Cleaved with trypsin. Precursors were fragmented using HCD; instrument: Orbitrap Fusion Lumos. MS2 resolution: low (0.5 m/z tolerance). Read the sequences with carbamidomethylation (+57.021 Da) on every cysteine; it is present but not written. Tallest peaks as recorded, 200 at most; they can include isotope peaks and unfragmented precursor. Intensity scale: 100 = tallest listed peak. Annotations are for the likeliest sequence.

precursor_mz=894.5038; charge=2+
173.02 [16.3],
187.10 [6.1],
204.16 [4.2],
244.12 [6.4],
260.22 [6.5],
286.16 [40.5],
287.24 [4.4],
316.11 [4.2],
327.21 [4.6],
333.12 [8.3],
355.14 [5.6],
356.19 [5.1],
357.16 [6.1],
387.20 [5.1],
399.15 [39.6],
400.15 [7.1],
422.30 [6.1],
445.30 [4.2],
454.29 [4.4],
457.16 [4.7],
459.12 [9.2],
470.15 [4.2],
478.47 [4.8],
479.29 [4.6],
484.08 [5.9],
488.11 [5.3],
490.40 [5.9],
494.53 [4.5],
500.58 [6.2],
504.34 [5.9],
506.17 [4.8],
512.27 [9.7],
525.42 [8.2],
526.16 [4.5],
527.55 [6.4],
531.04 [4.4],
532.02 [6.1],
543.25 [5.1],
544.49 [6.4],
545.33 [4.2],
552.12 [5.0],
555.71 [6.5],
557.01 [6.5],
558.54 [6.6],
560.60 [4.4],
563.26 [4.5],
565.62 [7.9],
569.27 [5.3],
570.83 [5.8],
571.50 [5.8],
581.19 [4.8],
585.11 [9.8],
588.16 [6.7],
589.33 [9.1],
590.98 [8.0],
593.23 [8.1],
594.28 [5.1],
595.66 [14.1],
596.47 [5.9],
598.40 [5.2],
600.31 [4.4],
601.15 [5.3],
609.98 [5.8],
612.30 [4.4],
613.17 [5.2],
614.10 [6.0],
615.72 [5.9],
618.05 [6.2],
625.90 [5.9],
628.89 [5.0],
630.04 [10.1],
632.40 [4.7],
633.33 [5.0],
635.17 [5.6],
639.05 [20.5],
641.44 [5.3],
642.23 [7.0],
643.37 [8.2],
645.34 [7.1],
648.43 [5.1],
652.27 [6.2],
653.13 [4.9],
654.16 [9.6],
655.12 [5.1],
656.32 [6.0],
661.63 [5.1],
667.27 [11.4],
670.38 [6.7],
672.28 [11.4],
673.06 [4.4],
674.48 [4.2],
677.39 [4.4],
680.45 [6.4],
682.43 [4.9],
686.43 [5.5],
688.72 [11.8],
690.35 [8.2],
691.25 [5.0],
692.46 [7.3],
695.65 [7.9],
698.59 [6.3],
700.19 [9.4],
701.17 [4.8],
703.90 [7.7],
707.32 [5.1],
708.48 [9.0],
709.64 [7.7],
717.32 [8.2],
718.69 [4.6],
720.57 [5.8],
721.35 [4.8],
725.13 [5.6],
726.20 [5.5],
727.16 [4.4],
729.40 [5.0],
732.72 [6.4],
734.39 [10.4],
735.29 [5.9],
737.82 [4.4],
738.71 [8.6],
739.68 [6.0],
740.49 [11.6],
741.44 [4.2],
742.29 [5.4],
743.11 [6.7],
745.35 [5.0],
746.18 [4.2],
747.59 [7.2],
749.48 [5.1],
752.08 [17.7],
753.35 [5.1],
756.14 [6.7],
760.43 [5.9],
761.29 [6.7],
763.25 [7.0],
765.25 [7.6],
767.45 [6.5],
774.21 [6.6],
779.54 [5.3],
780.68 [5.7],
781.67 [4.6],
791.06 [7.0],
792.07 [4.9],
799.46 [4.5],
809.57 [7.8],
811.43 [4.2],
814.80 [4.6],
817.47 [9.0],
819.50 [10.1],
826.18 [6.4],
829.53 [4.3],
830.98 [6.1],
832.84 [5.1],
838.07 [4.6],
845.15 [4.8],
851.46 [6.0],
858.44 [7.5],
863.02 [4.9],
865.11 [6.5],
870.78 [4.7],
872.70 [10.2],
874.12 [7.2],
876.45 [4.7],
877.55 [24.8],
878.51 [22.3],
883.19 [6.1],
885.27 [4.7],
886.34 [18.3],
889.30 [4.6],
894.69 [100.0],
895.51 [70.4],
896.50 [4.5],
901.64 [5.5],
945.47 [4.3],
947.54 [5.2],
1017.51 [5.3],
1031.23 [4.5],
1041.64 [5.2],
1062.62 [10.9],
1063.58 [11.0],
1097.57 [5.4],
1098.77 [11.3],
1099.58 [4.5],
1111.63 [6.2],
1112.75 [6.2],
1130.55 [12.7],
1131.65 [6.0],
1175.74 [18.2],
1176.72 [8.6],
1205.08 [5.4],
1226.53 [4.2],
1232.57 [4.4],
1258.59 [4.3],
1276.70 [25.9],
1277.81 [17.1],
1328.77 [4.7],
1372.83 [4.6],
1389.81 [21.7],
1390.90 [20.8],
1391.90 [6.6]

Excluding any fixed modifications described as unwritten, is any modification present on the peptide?
Yes, the peptide is modified: carbamylation on the N-terminus.

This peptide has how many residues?
The peptide has 15 residues.

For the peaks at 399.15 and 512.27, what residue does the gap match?
That is a gap of 113.12, so it matches leucine or isoleucine (L/I) (residue mass 113.08).

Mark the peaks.
260.22  y2
589.33  y5
690.35  y6
819.50  y7
947.54  y8
1062.62  y9
1175.74  y10
1276.70  y11
639.05  y11(2+)
1389.81  y12
752.08  y13(2+)
173.02  b1
286.16  b2
399.15  b3
512.27  b4
1328.77  b11
708.48  b6-H2O
886.34  precursor-NH3(2+)
400.15  b3 M+1
1176.72  y10 M+1
1277.81  y11 M+1
1390.90  y12 M+1

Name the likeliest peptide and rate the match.
(+43.01)-EIILTLDKETETVLK
Confidence: fairly confident, 90%

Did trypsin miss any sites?
Yes, 1: after K8.

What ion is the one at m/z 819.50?
The peak at m/z 819.50 comes from y7, that is, the last 7 residues (ETETVLK), charge 1+.

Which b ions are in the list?
b1, b2, b3, b4 and b11.